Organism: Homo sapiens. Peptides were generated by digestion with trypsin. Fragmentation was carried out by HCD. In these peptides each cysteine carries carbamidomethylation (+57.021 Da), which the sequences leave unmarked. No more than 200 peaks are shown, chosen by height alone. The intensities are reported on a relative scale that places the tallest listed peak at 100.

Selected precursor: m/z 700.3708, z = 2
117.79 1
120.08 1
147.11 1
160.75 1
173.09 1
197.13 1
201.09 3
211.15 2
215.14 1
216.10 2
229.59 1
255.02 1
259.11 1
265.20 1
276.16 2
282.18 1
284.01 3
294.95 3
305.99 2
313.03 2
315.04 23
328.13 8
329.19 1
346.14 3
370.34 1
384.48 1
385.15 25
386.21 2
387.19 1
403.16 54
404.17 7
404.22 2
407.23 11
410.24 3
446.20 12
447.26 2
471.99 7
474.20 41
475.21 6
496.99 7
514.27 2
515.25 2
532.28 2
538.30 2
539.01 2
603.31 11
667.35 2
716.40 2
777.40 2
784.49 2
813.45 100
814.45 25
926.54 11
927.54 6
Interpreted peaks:
  147.11 y1 +K
  276.16 y2 +E
  404.22 y3 +Q
  532.28 y4 +Q
  603.31 y5 +A
  716.40 y6 +L
  813.45 y7 +P
  407.23 y7 2+
  926.54 y8 +L
  346.14 b3 +(-17.03)-QFS
  403.16 b4 +G
  474.20 b5 +A
  386.21 y3-H2O
  387.19 y3-NH3
  514.27 y4-H2O
  515.25 y4-NH3
  328.13 b3-H2O
  385.15 b4-H2O
  446.20 a5
  211.15 internal-LP
  216.10 internal-SGA
  282.18 internal-ALP
  410.24 internal-PLAQ
  667.35 internal-PLAQQE
  120.08 imm F
  404.17 b4 iso1
  475.21 b5 iso1
  814.45 y7 iso1
  927.54 y8 iso1
Candidate peptides:
- (-17.03)-QFSGALPLAQQEK (prob. 99%)
Calculated monoisotopic mass: 1398.7143 Da | Explained intensity: 82% | Bond coverage: 10 of 12 | Protein's organism: Homo sapiens | Order taken from the database: Q1-S3